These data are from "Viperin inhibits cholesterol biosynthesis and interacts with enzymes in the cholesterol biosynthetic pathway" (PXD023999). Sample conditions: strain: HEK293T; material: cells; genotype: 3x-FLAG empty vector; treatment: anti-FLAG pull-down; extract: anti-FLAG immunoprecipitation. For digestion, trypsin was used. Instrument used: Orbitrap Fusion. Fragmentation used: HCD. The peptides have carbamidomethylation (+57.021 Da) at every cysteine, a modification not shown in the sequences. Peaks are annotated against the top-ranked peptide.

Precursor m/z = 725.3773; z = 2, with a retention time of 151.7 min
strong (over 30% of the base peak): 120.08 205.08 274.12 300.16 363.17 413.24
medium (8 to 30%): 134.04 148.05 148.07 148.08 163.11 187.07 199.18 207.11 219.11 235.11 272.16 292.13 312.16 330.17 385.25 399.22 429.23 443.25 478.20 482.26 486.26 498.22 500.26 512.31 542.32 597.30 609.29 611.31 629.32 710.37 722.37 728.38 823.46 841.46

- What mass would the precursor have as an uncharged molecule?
  Neutral mass = 2 × (m/z − 1.00728) = 1448.740 Da.

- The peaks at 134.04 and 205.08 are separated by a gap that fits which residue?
  A residue mass of 71.04, that of alanine (A), matches the observed gap of 71.04.

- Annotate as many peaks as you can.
  134.04: y(1) +D | 205.08: y(2) +A | 609.29: y(6) | 722.37: y(7) +L | 187.07: b(2) +AD | 300.16: b(3) +I | 413.24: b(4) +I | 512.31: b(5) +V | 728.38: b(7) +SE | 841.46: b(8) +L | 710.37: b(7)-H2O | 823.46: b(8)-H2O | 272.16: a(3) | 385.25: a(4) | 207.11: internal-SF-CO | 219.11: internal-FA | 235.11: internal-SF | 274.12: internal-GSF-H2O | 292.13: internal-GSF | 312.16: internal-SEL-H2O | 330.17: internal-SEL | 363.17: internal-GSFA | 429.23: internal-IVSE | 443.25: internal-SELL | 120.08: Imm-F

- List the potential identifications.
  ADIIVSELLGSFAD
Match confidence: confident, 99%
Also possible: n/a

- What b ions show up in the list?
  b2, b3, b4, b5, b7 and b8.